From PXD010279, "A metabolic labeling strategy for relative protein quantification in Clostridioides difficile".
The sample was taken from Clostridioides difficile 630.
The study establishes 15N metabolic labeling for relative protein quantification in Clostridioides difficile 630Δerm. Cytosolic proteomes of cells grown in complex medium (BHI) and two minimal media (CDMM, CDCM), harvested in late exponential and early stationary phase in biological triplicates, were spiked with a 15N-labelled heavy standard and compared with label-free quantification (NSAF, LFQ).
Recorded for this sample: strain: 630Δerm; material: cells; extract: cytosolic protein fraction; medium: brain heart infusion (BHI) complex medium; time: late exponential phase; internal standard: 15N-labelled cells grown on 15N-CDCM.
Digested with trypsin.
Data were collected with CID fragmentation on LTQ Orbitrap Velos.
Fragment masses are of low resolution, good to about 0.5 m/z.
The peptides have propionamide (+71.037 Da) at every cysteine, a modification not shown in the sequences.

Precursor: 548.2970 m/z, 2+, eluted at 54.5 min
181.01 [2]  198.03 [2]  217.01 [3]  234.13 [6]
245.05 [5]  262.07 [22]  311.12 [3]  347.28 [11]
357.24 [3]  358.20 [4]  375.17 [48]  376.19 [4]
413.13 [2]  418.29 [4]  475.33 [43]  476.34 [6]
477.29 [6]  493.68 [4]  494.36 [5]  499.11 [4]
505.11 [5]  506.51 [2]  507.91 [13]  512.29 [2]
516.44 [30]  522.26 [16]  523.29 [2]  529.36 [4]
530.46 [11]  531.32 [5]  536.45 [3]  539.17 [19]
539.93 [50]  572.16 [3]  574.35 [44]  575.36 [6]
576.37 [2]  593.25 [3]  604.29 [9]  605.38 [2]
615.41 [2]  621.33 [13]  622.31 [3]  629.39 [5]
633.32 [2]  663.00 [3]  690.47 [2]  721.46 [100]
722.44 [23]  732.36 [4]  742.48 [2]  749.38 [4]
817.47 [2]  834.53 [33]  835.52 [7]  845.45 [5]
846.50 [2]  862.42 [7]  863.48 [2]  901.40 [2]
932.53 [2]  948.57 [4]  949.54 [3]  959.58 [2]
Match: M[Oxidation]NLFVGALSK
Reliability: 99%
Mass error: +0.0 ppm; Matched intensity: 70%; Cleavages seen: 9 of 9; Source protein: Isoleucine--tRNA ligase (ileS, Q182V2); Position in protein: 881-890; Protein's organism: Clostridioides difficile; Neutral mass: 1094.579 Da
Annotated peaks: [(245.05, "b2-NH3"), (262.07, "b2"), (347.28, "y3"), (357.24, "b3-H2O"), (358.20, "b3-NH3"), (375.17, "b3"), (376.19, "b3 M+1"), (418.29, "y4"), (475.33, "y5"), (476.34, "y5 M+1"), (522.26, "b4"), (523.29, "b4 M+1"), (539.17, "parent-H2O++"), (574.35, "y6"), (575.36, "y6 M+1"), (604.29, "b5-NH3"), (605.38, "b5-NH3 M+1"), (621.33, "b5"), (622.31, "b5 M+1"), (721.46, "y7"), (722.44, "y7 M+1"), (732.36, "b7-NH3"), (749.38, "b7"), (817.47, "y8-NH3"), (834.53, "y8"), (835.52, "y8 M+1"), (845.45, "b8-NH3"), (846.50, "b8-NH3 M+1"), (862.42, "b8"), (863.48, "b8 M+1"), (948.57, "y9"), (949.54, "b9")]